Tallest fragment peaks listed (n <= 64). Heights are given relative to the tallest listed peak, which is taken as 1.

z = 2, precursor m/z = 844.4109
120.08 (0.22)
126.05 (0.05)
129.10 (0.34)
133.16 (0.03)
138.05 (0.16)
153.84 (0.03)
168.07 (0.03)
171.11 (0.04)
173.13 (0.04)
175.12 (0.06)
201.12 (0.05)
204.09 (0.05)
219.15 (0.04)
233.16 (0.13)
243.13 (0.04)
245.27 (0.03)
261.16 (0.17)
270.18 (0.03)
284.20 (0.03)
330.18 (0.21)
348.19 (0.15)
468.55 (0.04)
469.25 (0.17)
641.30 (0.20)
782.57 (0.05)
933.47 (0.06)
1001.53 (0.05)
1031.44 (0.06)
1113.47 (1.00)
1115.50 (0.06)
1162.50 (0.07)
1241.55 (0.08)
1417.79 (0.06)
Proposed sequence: FLSVKPEMDGDFFR
Confidence in the match: 0.99
Mods: none; Calculated monoisotopic mass: 1686.8076 Da; Matched intensity: 65%; Species: Apis mellifera
What each peak is:
120.08 (0.22) [Imm-F]
126.05 (0.05) [none]
129.10 (0.34) [none]
133.16 (0.03) [none]
138.05 (0.16) [none]
153.84 (0.03) [none]
168.07 (0.03) [none]
171.11 (0.04) [none]
173.13 (0.04) [int LS-CO]
175.12 (0.06) [y1]
201.12 (0.05) [int LS]
204.09 (0.05) [none]
219.15 (0.04) [none]
233.16 (0.13) [a2]
243.13 (0.04) [none]
245.27 (0.03) [none]
261.16 (0.17) [b2]
270.18 (0.03) [none]
284.20 (0.03) [none]
330.18 (0.21) [b3-H2O]
348.19 (0.15) [b3]
468.55 (0.04) [none]
469.25 (0.17) [y3]
641.30 (0.20) [y5]
782.57 (0.05) [none]
933.47 (0.06) [none]
1001.53 (0.05) [none]
1031.44 (0.06) [none]
1113.47 (1.00) [y9]
1115.50 (0.06) [none]
1162.50 (0.07) [none]
1241.55 (0.08) [y10]
1417.79 (0.06) [none]

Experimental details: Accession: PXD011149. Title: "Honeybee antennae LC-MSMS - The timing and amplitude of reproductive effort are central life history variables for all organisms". Sample from Apis mellifera. Digested with trypsin. The instrument used was Q Exactive.